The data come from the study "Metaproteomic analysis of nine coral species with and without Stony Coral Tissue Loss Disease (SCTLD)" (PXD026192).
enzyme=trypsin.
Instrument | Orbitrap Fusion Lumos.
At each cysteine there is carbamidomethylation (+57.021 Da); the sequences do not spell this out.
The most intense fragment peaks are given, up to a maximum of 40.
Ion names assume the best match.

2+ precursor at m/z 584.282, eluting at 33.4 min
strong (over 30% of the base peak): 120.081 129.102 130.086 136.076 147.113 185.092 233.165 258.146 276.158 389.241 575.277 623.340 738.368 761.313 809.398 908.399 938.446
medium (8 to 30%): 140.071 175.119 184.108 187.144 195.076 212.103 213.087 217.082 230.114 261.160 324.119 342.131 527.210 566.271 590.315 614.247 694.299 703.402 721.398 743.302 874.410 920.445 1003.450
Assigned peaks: 120.081 immonium F; 129.102 y1-H2O; 130.086 y1-NH3; 147.113 y1; 212.103 b2-H2O; 213.087 b2-NH3; 230.114 b2; 233.165 internal-FL-CO; 258.146 y2-H2O; 261.160 internal-FL; 276.158 y2; 342.131 b3-NH3; 389.241 y3; 527.210 b5-H2O; 575.277 p-H2O²⁺; 614.247 b6-H2O; 623.340 y5; 738.368 y6; 761.313 b7-H2O; 809.398 y7; 920.445 y8-H2O; 938.446 y8
Peptide: QTEAN[Deamidated]SFLEK
Conf.: secure, 99%
Modifications: deamidation on N5; Theoretical neutral mass: 1166.5455 Da; Bonds covered: 7 of 9; Order not fixed by the main ion series: Q1-T2, S6-F7